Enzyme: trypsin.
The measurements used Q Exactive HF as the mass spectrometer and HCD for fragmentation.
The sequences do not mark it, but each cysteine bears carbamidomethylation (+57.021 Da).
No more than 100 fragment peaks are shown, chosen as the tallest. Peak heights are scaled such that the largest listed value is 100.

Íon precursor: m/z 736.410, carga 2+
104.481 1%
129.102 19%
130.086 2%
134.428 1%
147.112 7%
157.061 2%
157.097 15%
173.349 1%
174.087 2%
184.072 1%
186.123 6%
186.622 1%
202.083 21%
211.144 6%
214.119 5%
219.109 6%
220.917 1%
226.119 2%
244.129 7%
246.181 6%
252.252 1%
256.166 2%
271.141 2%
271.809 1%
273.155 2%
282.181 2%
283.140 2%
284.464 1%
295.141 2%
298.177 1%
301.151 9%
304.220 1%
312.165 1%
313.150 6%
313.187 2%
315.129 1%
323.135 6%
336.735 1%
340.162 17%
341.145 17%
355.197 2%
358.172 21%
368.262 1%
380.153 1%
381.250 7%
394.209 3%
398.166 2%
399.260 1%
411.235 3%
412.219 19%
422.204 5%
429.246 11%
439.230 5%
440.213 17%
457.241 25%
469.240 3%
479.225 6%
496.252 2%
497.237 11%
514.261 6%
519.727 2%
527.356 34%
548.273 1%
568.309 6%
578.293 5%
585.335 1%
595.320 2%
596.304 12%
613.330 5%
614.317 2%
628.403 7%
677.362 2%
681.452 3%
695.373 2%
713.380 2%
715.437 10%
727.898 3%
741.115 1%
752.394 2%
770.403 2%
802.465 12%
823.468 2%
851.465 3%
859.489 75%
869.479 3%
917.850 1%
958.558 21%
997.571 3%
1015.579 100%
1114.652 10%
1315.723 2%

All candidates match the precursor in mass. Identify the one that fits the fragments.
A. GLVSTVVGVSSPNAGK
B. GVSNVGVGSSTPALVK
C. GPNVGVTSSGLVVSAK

Answer: B
The b and y ions that match come to 1 for A, 17 for B and 1 for C.

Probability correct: 0.99
Identified fragments: 129.102 a2, 130.086 y1-17, 147.112 y1, 157.097 b2, 174.087 int(SN-28), 184.072 int(SN-18), 186.123 int(NV-28), 202.083 int(SN), 214.119 int(NV), 226.119 b3-18, 244.129 b3, 246.181 y2, 256.166 int(VGV), 271.141 int(NVG), 282.181 int(PAL), 283.140 int(VSN-18), 301.151 int(VSN), 313.187 int(VGVG), 340.162 b4-18, 341.145 b4-17, 358.172 b4, 381.250 int(PALV), 429.246 a5, 439.230 b5-18, 440.213 b5-17, 457.241 b5, 496.252 b6-18, 497.237 b6-17, 514.261 b6, 527.356 y5, 585.335 a7, 595.320 b7-18, 596.304 b7-17, 613.330 b7, 628.403 y6, 715.437 y7, 727.898 precursor-17^2, 802.465 y8, 859.489 y9, 958.558 y10, 997.571 y11-18, 1015.579 y11, 1114.652 y12, 1315.723 y14